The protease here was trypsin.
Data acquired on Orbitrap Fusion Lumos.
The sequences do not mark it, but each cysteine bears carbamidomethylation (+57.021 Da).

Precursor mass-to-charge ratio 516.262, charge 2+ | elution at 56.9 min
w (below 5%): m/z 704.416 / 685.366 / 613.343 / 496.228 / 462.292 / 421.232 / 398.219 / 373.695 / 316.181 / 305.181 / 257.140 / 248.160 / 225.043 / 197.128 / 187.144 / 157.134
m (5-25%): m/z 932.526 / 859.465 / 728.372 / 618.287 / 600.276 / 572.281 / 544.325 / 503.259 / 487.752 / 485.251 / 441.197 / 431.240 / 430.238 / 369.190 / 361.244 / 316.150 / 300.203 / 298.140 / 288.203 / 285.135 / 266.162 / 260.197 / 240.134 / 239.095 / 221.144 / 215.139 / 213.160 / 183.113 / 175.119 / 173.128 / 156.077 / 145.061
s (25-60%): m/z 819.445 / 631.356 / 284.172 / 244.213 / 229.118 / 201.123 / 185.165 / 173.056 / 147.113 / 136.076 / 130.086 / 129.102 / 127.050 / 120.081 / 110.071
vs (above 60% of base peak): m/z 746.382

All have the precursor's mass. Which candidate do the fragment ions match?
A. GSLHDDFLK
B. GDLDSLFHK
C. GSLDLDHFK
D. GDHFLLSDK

B, that is, GDLDSLFHK.

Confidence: confident
Marked peaks: y1 +K at 147.113, y2 +H at 284.172, y3 +F at 431.240, y4 +L at 544.325, y5 +S at 631.356, y5 2+ at 316.181, y6 +D at 746.382, y6 2+ at 373.695, y7 +L at 859.465, y7 2+ at 430.238, y8 2+ +D at 487.752, b2 +GD at 173.056, y1-H2O at 129.102, y1-NH3 at 130.086, y2-H2O at 266.162, y5-H2O at 613.343, y6-H2O at 728.372, y7-H2O 2+ at 421.232, a2 at 145.061, internal SL-CO at 173.128, internal SL-H2O at 183.113, internal SL at 201.123, internal DL at 229.118, internal FH-CO at 257.140, internal FH at 285.135, internal LDS-H2O at 298.140, internal LDS at 316.150, internal LFH at 398.219, internal SLFH at 485.251, imm H at 110.071, imm F at 120.081
Probably mixed in: VLDELTLTK/2 at m/z 516.30, with b2 at 213.160, y2 at 248.160, y3 at 361.244, y4 at 462.292, y6 at 704.416, y7 at 819.445, y8 at 932.526